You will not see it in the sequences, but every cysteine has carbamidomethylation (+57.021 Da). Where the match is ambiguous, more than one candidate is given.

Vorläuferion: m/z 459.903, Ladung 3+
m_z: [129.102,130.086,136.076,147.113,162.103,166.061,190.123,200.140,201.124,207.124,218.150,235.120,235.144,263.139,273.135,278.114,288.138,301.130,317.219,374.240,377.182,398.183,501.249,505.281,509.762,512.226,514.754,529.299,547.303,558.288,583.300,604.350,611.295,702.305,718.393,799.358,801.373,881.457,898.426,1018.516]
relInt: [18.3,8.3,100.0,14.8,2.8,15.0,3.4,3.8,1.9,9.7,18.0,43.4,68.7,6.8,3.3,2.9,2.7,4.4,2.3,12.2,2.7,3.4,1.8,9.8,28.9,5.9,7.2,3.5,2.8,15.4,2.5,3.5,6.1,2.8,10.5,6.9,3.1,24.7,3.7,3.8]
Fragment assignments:
m/z 129.102: y1-H2O
m/z 130.086: y1-NH3
m/z 136.076: Y immonium
m/z 147.113: y1
m/z 200.140: y2-H2O
m/z 201.124: y2-NH3
m/z 207.124: PH-CO internal
m/z 218.150: y2
m/z 235.120: PH internal
m/z 235.144: a2
m/z 263.139: b2
m/z 273.135: HY-CO internal
m/z 278.114: YN internal
m/z 288.138: VMG internal
m/z 301.130: HY internal
m/z 317.219: y3
m/z 374.240: y4
m/z 377.182: YNV internal
m/z 398.183: PHY internal
m/z 501.249: y9-NH3++
m/z 505.281: y5
m/z 509.762: y9++
m/z 512.226: PHYN internal
m/z 558.288: y10++
m/z 604.350: y6
m/z 611.295: PHYNV internal
m/z 718.393: y7
m/z 881.457: y8
m/z 1018.516: y9
Sequences that fit:
#1 YVPHYNVMGVAK: firm
PTMs: none; Elemental formula: C64H96N16O16S; Calculated mass: 1376.6911 Da; Explained intensity: 89%; Cleavages seen: 10 of 11; Observed mass: 1376.687 Da; Residues whose order the peaks leave open: Y1-V2

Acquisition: Organisms in this study: Sulfurospirillum multivorans and Sulfurospirillum cavolei NBRC 109482. Recorded for this sample: material: cells; extract: crude extract, short SDS gel cleanup. The digestion used trypsin. The measurements used Orbitrap Fusion as the mass spectrometer and HCD for fragmentation.